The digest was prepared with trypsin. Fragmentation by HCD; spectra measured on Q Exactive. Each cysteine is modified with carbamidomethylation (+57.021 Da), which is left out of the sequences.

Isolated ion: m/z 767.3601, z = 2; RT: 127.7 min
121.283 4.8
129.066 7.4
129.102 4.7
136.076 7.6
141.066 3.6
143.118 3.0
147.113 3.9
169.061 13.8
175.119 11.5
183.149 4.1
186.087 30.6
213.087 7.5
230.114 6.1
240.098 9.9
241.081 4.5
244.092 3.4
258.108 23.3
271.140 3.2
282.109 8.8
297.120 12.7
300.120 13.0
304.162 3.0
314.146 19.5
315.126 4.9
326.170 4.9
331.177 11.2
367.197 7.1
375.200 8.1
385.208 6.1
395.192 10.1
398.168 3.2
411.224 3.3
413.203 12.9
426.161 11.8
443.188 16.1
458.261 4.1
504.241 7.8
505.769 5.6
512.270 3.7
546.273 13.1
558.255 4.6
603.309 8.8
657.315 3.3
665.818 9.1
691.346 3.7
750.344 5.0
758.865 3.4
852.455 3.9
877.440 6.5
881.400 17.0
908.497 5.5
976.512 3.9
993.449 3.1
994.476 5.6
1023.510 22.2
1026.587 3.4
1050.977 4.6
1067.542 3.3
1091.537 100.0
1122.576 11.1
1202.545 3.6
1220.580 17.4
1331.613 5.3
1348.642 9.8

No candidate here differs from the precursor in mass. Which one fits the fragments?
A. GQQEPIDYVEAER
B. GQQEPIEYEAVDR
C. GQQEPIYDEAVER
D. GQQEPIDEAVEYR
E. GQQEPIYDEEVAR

A (GQQEPIDYVEAER).

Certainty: 99%
Fragment assignments:
136.076	immonium Y
169.061	b2-NH3
175.119	y1
186.087	b2
230.114	int QE-CO
240.098	int QE-H2O
258.108	int QE
297.120	b3-NH3
304.162	y2
314.146	b3
326.170	int PID
375.200	y3
426.161	b4-NH3
443.188	b4
504.241	y4
546.273	y9²⁺
603.309	y5
665.818	y11-H2O²⁺
750.344	b7-H2O
881.400	y7
994.476	y8
1091.537	y9
1220.580	y10
1331.613	y11-NH3
1348.642	y11